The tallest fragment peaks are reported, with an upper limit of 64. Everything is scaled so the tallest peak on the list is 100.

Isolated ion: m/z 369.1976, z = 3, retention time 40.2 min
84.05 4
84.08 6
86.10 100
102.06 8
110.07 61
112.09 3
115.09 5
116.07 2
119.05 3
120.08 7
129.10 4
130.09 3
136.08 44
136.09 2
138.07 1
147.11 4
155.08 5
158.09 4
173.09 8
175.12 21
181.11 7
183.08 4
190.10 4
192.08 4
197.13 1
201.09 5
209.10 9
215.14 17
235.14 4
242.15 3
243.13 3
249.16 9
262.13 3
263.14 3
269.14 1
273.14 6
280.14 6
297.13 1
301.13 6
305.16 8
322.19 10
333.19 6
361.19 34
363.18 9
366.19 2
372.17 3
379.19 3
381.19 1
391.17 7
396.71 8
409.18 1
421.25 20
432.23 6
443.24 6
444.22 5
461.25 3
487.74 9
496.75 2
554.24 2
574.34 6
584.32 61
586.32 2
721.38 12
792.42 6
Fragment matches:
175.12 → y1 +R
322.19 → y2 +F
421.25 → y3 +V
584.32 → y4 +Y
721.38 → y5 +H
361.19 → y5^2+
792.42 → y6 +A
396.71 → y6^2+
432.23 → y7^2+ +A
496.75 → y8^2+ +E
243.13 → b2 +LE
158.09 → y1-17
305.16 → y2-17
487.74 → y8-18^2+
215.14 → a2
173.09 → int EA-28
181.11 → int AH-28
183.08 → int EA-18
201.09 → int EA
209.10 → int AH
235.14 → int YV-28
263.14 → int YV
273.14 → int HY-28
280.14 → int AAH
301.13 → int HY
372.17 → int AHY
409.18 → int EAAH
84.05 → imm E-18
86.10 → imm L/I
102.06 → imm E
110.07 → imm H
112.09 → imm R-17
120.08 → imm F
136.08 → imm Y
Proposed peptide: LEAAHYVFR
Probability correct: 0.99
Chemical formula: C52H76N14O13; Monoisotopic mass: 1104.5716 Da; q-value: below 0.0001; Residues whose order the peaks leave open: none

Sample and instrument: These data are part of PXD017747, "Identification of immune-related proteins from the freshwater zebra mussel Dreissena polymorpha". The material is from Dreissena polymorpha. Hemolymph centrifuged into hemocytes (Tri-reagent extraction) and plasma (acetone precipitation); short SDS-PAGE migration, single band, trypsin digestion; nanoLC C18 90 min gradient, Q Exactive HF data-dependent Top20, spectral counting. Peptides were generated by digestion with trypsin. The mass spectrometer was Q Exactive HF.